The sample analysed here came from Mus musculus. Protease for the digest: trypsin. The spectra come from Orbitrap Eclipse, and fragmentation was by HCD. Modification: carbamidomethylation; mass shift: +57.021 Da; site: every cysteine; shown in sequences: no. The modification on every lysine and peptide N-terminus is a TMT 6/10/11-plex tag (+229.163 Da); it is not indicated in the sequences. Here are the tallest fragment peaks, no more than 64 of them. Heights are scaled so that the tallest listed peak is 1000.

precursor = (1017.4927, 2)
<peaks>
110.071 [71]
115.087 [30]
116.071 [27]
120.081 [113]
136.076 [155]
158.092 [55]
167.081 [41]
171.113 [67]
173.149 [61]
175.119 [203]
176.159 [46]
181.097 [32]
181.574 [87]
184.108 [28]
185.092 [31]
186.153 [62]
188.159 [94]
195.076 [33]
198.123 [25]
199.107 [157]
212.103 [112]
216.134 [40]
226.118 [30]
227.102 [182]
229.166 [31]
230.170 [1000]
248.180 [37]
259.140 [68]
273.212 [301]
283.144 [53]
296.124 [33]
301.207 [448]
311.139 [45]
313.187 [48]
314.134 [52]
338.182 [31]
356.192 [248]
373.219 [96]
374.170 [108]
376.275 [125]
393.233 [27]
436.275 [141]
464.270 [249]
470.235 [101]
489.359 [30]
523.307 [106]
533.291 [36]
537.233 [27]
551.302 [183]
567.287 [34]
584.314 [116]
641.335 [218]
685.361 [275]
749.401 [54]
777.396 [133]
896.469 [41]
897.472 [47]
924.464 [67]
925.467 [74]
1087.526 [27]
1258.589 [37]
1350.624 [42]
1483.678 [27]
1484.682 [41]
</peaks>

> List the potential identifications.
AYSPEFYFDTPNPTR
Chance of being right: 99%
Alternative assignments: n/a

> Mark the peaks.
immonium F	120.08
immonium Y	136.08
y1-NH3	158.09
internal SP-H2O	167.08
internal TP-CO	171.11
y1	175.12
internal TP-H2O	181.10
internal PN-CO	184.11
internal SP	185.09
internal TP	199.11
internal PN	212.10
internal PE	227.10
intact tag	230.17
y2-NH3	259.14
a1	273.21
internal FY-CO	283.14
internal SPE-H2O	296.12
b1	301.21
internal FY	311.14
internal SPE	314.13
y3-NH3	356.19
y3	373.22
internal PEF	374.17
a2	436.28
b2	464.27
y4-NH3	470.24
a3	523.31
b3-H2O	533.29
internal PEFY	537.23
b3	551.30
y5-NH3	567.29
y5	584.31
y6	685.36
a5	749.40
b5	777.40
a6	896.47
a6 M+1	897.47
b6	924.46
b6 M+1	925.47
b7	1087.53
y12	1483.68
y12 M+1	1484.68

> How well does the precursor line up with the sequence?
The m/z should be 1017.4939 in theory, so the error is -1.2 ppm.